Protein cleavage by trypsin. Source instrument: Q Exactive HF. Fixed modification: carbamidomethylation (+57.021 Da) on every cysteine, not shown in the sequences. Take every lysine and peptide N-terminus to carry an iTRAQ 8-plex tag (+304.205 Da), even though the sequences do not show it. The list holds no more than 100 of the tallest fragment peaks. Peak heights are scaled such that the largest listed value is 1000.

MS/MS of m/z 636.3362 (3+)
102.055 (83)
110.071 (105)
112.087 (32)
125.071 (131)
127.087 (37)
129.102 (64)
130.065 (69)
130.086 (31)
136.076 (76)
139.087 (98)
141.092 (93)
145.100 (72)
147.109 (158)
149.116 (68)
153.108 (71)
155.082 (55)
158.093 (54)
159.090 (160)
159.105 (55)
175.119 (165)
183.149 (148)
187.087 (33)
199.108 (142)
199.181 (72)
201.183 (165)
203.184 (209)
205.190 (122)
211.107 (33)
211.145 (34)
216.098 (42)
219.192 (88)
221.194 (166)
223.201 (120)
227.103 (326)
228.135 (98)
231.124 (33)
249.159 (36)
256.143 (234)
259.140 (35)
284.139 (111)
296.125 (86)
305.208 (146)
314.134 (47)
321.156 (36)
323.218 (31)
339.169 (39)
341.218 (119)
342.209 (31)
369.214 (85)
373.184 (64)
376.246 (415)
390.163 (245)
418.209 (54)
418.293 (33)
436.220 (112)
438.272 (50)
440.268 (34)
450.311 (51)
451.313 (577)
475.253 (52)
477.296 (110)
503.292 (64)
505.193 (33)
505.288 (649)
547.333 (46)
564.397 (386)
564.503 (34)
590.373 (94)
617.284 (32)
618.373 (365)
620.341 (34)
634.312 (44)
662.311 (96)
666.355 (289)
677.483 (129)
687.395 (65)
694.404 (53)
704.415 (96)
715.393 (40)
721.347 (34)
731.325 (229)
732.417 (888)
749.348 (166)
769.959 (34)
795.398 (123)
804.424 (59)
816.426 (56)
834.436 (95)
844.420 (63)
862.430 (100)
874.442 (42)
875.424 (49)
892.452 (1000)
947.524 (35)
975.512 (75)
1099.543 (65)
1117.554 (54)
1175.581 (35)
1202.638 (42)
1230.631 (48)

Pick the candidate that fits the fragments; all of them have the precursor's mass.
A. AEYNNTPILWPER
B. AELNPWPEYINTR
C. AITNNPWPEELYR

Candidate B: AELNPWPEYINTR.

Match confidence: very high, 99%
Fragment ions: E immonium 102.055; R-NH3 immonium 112.087; Y immonium 136.076; y1-NH3 158.093; W immonium 159.090; y1 175.119; y2-NH3 259.140; y3-NH3 373.184; b1 376.246; internal-PEY 390.163; a2 477.296; y4 503.292; b2 505.288; a3 590.373; b3 618.373; y5 666.355; b4-NH3 715.393; b4 732.417; y6 795.398; y7-H2O 874.442; y7-NH3 875.424; y7 892.452; y9 1175.581